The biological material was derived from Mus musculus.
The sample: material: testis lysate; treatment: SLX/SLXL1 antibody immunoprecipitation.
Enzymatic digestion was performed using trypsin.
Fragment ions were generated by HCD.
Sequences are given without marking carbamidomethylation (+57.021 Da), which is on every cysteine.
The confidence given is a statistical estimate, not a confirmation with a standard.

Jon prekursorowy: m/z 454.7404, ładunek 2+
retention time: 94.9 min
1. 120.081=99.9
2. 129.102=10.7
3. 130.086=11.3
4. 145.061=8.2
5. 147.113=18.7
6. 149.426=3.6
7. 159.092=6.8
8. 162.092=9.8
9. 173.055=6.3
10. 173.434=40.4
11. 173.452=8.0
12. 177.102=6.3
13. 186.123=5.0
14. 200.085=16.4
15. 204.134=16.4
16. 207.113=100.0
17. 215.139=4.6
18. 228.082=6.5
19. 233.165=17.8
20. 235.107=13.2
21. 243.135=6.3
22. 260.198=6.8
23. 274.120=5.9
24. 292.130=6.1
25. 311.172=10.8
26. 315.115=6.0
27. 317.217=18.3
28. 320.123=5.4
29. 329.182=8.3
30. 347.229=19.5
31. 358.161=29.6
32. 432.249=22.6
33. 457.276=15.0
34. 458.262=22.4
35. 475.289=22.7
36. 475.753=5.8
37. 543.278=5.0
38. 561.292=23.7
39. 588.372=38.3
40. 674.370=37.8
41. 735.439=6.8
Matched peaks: immonium F = 120.08, y1-H2O = 129.10, y1-NH3 = 130.09, y1 = 147.11, y2-H2O = 186.12, y2 = 204.13, a2 = 207.11, int LE-CO = 215.14, b2 = 235.11, int LE = 243.14, y3 = 317.22, int LED = 358.16, y4 = 432.25, y5-H2O = 543.28, y5 = 561.29, y6 = 674.37
Peptide: SFLEDLGK (99%)
Modified residues: none | Formula: C41H65N9O14 | Bond coverage: 6 of 7 | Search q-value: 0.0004 | Source protein: Cytosolic 5'-nucleotidase 1B (Nt5c1b, Q91YE9) | Residues: 469-476 | Organism: Mus musculus | Observed mass: 907.466 Da